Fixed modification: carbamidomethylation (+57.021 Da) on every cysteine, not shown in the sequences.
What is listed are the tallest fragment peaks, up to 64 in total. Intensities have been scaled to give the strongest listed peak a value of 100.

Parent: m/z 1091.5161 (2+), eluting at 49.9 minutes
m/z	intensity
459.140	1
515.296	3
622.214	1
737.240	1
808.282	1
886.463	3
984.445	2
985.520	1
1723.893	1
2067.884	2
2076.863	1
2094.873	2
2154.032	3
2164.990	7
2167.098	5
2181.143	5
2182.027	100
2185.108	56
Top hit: NNDDYDAILYVANWPDKR
Estimated confidence: fairly confident, 90%
PTMs: none
Monoisotopic mass: 2181.0127 Da
Error: +2.3 ppm
Precursor neutral mass: 2181.018 Da
Annotation:
459.140	1	b4+
515.296	3	y4+
622.214	1	b5+
737.240	1	b6+
808.282	1	b7+
886.463	3	y7+
984.445	2	unknown
985.520	1	y8+
1723.893	1	y14+
2067.884	2	unknown
2076.863	1	unknown
2094.873	2	unknown
2154.032	3	unknown
2164.990	7	unknown
2167.098	5	unknown
2181.143	5	unknown
2182.027	100	prec+
2185.108	56	unknown

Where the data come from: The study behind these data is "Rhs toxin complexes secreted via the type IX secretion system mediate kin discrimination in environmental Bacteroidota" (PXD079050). The analysed material came from Chryseobacterium nematophagum. Sample conditions: material: culture supernatant (secreted proteins); time: overnight culture; extract: TCA precipitation. Digestion protease: trypsin. Which instrument? timsTOF HT.